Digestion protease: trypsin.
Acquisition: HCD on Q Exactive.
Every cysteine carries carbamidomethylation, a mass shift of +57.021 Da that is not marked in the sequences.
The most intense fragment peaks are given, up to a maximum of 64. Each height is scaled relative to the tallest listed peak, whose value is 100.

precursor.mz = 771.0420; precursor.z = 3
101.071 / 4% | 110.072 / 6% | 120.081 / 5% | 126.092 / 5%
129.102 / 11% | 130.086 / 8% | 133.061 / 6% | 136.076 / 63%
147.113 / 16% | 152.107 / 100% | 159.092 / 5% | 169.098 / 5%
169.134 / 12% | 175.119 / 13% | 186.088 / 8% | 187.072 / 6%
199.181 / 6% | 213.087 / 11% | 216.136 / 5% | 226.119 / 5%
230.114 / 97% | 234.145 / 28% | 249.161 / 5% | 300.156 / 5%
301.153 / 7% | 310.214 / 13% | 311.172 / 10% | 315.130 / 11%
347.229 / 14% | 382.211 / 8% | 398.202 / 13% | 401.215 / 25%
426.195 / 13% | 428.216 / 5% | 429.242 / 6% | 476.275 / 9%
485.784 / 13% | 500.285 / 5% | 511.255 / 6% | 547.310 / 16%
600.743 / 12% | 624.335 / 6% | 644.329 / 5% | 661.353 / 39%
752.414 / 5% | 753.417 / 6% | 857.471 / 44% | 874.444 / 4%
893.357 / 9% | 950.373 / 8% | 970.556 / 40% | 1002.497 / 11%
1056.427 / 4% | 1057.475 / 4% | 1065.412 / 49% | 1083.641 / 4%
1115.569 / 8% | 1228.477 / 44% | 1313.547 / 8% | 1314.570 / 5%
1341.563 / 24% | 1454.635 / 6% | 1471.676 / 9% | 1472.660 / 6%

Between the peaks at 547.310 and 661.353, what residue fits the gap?
The spacing of 114.043 matches asparagine (N), whose residue mass is 114.043.

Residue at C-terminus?
K (lysine).

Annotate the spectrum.
147.113	y1
234.145	y2
347.229	y3
476.275	y4
547.310	y5
661.353	y6
857.471	y7
429.242	y7++
970.556	y8
485.784	y8++
1083.641	y9
1065.412	b9
1228.477	b10
1341.563	b11
1454.635	b12
129.102	y1-H2O
130.086	y1-NH3
216.136	y2-H2O
644.329	y6-NH3
186.088	internal-NA
310.214	internal-IK(cr)
311.172	internal-K(cr)N
315.130	internal-NAE
382.211	internal-K(cr)NA
428.216	internal-NAEL
511.255	internal-K(cr)NAE
136.076	imm. Y

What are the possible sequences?
GDYEDRVDDYIIK(cr)NAELSK 99%

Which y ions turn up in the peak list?
y1, y2, y3, y4, y5, y6, y7, y8 and y9.

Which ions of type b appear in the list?
b9, b10, b11 and b12.